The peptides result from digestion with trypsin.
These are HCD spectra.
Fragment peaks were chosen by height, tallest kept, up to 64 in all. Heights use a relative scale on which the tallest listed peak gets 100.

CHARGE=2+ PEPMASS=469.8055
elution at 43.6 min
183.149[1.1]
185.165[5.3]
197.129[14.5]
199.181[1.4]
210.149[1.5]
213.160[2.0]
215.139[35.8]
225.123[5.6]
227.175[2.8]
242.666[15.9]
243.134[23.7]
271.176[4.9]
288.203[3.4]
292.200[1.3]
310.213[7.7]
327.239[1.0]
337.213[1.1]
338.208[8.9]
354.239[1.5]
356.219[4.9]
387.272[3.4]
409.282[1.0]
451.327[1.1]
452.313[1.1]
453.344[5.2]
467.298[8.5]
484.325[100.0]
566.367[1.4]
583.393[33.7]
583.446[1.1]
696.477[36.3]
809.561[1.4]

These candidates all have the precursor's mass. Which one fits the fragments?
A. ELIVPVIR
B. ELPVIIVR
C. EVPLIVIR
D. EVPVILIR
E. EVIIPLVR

It is A, ELIVPVIR.

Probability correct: 0.99
Assignments:
185.165 → int IV-CO
197.129 → int VP
199.181 → int LI-CO
213.160 → int IV
215.139 → a2
225.123 → b2-H2O
227.175 → int LI
242.666 → y4++
243.134 → b2
271.176 → y2-NH3
288.203 → y2
292.200 → y5++
310.213 → int IVP
338.208 → b3-H2O
356.219 → b3
387.272 → y3
409.282 → int IVPV
467.298 → y4-NH3
484.325 → y4
566.367 → y5-NH3
583.393 → y5
696.477 → y6
809.561 → y7